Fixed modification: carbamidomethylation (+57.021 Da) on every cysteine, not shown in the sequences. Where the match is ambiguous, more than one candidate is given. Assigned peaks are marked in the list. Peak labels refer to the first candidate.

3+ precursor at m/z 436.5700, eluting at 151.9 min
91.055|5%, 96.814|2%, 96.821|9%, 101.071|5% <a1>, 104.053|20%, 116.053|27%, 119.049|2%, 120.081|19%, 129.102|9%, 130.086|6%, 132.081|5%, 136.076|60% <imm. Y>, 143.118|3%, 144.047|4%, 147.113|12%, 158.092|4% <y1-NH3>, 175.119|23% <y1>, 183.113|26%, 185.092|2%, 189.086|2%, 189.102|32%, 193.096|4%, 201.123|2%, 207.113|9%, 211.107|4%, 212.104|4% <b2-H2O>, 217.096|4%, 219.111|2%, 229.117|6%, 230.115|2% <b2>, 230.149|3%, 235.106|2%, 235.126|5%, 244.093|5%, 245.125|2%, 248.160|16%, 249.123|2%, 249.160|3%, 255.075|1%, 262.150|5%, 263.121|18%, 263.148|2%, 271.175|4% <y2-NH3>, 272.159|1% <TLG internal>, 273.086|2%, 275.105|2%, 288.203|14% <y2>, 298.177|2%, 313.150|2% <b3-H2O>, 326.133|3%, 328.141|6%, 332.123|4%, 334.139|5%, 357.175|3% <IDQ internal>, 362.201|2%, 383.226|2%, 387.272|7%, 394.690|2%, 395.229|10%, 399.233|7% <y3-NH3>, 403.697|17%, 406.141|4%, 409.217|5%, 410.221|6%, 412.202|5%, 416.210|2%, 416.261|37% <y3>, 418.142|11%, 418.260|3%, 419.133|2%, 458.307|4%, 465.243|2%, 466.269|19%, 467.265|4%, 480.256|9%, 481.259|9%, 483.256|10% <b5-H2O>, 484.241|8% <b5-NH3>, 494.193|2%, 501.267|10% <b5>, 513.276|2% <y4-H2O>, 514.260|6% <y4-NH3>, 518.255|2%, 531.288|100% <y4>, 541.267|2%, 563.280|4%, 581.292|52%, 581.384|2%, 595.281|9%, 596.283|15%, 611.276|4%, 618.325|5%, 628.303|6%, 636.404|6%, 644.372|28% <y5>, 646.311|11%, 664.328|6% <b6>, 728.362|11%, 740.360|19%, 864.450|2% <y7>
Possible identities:
1. QTTLGYIDQLR (secure)
Modified residues: none; Formula: C57H94N16O19; Share of listed intensity explained: 37%; Cleavages seen: 8 of 10; Order not shown by the fragments: Q1-T2, T3-L4

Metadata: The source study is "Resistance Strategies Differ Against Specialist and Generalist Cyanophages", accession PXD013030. Conditions of this sample: organism: Synechococcus; treatment: uninfected. The proteins underwent trypsin digestion. Instrument and fragmentation method: Q Exactive, HCD.